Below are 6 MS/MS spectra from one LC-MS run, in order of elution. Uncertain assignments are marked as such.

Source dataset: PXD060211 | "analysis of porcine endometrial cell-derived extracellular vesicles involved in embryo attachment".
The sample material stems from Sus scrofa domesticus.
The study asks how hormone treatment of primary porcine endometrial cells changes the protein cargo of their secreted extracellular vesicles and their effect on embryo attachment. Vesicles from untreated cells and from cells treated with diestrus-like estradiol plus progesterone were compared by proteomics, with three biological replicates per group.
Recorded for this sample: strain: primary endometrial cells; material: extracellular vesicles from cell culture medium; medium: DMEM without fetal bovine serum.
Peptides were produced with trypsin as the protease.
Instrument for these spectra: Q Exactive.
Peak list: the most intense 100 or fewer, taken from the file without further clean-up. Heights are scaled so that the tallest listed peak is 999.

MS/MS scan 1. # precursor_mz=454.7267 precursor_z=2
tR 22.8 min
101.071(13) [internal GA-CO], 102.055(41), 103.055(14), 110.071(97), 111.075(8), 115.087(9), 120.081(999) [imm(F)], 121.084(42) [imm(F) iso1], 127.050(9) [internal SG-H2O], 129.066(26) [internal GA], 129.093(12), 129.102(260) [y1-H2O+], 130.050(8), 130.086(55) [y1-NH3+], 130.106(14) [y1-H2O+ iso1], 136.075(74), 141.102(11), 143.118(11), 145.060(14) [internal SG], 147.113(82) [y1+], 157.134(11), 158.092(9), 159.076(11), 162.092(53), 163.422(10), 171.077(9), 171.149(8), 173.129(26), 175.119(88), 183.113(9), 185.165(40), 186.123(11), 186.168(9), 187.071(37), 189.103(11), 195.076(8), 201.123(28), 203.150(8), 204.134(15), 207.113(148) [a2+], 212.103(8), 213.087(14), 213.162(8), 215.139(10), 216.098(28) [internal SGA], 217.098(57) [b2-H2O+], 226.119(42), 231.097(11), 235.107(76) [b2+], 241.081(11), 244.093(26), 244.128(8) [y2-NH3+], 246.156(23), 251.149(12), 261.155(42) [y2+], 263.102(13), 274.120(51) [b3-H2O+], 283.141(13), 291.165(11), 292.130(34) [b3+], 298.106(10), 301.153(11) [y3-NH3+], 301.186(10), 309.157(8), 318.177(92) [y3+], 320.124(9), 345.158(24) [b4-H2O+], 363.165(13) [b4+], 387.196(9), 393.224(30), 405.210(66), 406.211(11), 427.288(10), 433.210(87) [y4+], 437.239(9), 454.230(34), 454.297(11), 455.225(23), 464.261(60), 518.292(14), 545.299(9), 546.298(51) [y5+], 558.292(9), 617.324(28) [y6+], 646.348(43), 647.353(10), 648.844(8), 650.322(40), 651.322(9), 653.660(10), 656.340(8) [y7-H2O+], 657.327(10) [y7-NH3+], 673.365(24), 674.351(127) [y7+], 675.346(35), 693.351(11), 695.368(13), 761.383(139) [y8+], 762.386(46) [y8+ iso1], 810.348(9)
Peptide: FSGAIS[Formyl]GNK 85%
Chemical formula: C39H61N11O14
Backbone bonds with an ion: 8 of 8
Neutral mass: 907.439 Da
Stretches of unproven order: none

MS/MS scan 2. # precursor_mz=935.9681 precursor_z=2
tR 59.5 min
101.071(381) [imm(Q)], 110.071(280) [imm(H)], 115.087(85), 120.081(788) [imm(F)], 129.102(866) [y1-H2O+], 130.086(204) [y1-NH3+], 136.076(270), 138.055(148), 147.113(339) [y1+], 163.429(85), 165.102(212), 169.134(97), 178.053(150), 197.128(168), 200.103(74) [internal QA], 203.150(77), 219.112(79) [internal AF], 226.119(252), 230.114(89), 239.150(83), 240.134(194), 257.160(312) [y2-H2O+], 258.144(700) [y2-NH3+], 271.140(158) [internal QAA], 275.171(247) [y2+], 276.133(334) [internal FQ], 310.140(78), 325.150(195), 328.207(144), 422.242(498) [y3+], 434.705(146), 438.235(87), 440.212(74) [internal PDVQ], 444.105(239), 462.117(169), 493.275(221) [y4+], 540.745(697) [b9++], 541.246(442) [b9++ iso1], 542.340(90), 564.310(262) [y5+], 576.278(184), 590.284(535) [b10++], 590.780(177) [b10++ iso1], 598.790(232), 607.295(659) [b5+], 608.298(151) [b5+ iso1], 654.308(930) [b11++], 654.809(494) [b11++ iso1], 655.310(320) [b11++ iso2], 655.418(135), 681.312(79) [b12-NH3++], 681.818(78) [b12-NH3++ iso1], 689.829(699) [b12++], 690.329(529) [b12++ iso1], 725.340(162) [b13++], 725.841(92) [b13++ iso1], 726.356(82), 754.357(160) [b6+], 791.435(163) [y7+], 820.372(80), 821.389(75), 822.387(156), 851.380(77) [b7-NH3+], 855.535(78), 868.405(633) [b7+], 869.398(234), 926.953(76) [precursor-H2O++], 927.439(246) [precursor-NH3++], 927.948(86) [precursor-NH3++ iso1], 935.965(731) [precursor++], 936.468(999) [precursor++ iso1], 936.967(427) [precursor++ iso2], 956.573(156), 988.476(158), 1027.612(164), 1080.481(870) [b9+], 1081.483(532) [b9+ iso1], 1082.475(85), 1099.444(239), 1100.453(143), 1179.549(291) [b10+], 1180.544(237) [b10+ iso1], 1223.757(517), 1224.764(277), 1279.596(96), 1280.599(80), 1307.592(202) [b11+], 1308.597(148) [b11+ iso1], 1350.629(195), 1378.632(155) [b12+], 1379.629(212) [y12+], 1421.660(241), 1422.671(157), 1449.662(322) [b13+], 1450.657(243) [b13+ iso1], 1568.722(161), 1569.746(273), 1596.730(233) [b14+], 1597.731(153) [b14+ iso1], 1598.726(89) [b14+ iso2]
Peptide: [Formyl]-RLGHDFNPDVQAAFQK 25%
Neutral mass: 1869.922 Da

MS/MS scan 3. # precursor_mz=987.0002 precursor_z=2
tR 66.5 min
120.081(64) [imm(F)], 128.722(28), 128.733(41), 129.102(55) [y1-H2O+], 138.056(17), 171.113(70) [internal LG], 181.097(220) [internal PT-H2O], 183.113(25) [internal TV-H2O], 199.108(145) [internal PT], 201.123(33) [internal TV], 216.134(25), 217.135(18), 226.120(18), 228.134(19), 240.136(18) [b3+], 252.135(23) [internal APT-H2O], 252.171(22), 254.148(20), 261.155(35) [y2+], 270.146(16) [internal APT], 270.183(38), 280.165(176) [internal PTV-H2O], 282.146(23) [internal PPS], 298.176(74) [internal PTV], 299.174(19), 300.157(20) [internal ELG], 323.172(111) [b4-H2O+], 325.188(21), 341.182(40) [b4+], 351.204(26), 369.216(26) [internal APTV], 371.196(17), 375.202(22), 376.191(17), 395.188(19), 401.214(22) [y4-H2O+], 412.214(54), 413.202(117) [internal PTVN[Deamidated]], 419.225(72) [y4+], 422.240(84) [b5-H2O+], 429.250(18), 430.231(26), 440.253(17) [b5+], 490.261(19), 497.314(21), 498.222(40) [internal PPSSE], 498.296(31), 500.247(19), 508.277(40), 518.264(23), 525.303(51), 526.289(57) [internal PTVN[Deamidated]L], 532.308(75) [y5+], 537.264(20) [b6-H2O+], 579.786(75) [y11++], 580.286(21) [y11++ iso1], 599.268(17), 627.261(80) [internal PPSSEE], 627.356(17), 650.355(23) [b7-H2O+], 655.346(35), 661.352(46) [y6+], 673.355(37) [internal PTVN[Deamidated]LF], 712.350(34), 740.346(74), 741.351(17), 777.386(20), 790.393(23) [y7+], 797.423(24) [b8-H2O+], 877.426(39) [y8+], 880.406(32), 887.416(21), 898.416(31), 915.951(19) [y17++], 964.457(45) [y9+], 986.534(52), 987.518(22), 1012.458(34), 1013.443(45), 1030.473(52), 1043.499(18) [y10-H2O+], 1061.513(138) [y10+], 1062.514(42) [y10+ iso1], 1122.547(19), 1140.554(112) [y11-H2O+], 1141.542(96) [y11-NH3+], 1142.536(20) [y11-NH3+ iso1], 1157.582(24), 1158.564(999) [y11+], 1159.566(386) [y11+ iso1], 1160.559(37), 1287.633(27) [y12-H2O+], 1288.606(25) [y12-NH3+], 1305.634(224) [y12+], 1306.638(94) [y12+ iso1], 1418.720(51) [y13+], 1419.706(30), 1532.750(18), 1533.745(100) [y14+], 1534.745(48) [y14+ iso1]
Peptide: AAPTVN[Deamidated]LFPPSSEELGTNK 95%
Chemical formula: C87H137N21O31
Backbone bonds with an ion: 15 of 18
Neutral mass: 1971.986 Da
Stretches of unproven order: G16-T17, N18-K19

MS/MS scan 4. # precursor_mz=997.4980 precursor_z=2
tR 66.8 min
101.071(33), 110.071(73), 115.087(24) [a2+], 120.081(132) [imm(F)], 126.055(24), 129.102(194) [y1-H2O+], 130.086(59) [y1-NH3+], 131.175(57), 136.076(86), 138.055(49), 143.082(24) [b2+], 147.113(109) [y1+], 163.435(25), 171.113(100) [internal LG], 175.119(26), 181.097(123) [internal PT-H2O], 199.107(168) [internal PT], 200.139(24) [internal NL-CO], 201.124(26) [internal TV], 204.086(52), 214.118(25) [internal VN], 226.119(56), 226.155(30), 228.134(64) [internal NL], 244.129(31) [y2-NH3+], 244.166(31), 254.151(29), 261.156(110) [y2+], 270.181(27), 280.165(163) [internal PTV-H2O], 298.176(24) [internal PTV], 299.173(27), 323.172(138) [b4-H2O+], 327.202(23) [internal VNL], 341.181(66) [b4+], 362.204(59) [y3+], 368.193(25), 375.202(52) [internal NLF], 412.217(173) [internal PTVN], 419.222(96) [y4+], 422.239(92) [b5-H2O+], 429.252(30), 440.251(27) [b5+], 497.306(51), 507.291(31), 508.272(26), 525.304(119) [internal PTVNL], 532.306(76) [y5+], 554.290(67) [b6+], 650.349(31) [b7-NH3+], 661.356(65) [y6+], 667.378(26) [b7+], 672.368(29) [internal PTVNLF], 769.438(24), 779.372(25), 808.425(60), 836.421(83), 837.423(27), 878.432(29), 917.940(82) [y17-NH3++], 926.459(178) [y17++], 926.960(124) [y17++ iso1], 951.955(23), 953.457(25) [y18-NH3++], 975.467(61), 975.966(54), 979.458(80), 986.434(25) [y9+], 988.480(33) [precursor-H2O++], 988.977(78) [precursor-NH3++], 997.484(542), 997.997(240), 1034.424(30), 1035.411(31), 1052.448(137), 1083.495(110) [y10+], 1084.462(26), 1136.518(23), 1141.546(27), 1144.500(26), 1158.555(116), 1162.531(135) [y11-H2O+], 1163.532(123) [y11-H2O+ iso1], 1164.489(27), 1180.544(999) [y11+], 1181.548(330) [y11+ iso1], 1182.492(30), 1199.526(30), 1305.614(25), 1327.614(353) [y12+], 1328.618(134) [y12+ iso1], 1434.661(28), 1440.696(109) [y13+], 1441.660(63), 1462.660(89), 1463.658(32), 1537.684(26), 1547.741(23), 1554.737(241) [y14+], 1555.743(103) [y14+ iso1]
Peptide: AAPTVNLFPPSSEELGTNK and a sodium ion in place of a proton (+21.982 Da), position not fixed by the fragments 90%
Neutral mass: 1992.981 Da

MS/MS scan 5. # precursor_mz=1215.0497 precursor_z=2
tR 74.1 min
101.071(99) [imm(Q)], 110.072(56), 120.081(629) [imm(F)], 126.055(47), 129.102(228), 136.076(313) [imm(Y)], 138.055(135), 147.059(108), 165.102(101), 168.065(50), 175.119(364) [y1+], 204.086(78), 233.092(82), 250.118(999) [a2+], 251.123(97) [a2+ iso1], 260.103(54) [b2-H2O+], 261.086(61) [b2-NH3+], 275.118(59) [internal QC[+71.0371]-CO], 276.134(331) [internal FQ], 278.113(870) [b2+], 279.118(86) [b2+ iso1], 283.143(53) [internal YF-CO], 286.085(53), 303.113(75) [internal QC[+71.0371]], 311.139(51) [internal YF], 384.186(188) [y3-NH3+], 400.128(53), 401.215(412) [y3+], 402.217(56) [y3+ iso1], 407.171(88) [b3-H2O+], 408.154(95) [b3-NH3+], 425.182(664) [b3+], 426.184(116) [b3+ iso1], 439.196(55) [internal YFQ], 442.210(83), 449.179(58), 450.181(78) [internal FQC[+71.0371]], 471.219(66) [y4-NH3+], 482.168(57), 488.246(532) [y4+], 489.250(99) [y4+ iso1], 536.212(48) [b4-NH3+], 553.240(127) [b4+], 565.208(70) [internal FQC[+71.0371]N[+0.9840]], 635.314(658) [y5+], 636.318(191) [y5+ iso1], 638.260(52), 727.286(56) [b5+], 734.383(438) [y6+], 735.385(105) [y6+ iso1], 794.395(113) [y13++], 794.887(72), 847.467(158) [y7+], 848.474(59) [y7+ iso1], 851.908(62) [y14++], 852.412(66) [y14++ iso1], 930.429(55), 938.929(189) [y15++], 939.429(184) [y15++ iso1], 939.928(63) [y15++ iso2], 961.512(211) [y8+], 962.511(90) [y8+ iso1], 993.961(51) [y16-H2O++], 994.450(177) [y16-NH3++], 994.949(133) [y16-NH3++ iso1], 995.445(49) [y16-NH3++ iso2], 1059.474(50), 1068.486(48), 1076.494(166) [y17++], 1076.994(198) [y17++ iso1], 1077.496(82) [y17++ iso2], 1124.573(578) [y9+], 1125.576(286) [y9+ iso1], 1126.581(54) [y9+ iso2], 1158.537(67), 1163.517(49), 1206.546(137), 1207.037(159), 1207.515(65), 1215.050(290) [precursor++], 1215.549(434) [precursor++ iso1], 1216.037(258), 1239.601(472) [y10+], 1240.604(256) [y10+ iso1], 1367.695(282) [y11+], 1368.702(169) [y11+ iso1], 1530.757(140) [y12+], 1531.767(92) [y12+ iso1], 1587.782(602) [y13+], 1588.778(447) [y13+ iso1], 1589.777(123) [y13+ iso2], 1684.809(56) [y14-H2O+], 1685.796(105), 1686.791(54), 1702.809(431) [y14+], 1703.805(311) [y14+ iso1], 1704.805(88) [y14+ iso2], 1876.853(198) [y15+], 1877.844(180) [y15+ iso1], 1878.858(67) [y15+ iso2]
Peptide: NYFQC[+71.0371]N[+0.9840]GYKDYNLVFSPER 90%
Neutral mass: 2428.085 Da

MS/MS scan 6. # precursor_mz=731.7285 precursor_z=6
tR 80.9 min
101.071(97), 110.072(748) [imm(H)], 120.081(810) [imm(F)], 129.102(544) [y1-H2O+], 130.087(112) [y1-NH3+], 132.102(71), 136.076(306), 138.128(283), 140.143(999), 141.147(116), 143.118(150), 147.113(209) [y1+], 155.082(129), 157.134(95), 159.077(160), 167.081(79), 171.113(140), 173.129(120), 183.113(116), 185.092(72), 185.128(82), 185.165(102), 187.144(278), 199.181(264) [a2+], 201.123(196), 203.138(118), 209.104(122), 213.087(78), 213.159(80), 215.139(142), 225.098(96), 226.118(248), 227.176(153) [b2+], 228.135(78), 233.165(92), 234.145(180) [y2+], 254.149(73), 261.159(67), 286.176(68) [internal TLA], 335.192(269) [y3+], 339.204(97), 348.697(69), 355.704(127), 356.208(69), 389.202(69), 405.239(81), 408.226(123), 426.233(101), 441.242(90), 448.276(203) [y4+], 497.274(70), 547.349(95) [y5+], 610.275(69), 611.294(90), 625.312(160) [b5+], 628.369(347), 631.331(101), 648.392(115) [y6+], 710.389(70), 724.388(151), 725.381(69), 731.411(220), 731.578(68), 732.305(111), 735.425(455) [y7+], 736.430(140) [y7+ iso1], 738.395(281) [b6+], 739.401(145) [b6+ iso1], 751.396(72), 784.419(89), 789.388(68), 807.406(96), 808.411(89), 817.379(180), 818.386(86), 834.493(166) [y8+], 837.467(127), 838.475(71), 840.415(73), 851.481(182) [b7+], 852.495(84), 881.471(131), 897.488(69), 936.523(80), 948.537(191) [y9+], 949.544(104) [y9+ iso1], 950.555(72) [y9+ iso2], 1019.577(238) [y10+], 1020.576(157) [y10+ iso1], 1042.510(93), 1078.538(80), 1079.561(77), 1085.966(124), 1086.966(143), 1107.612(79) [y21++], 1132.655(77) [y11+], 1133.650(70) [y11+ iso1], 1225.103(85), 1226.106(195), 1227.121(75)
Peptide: LLSHC[+71.0371]LLVTLAAHHPDDFNPSVHASLDKFLANVSTVLTSK as its M+3 isotope 85%; else LLSHC[+71.0371]LLVTLAAHHPDDFN[+0.9840]PSVHASLDKFLANVSTVLTSK as its M+2 isotope 5%
Neutral mass: 4384.327 Da (M+3 peak)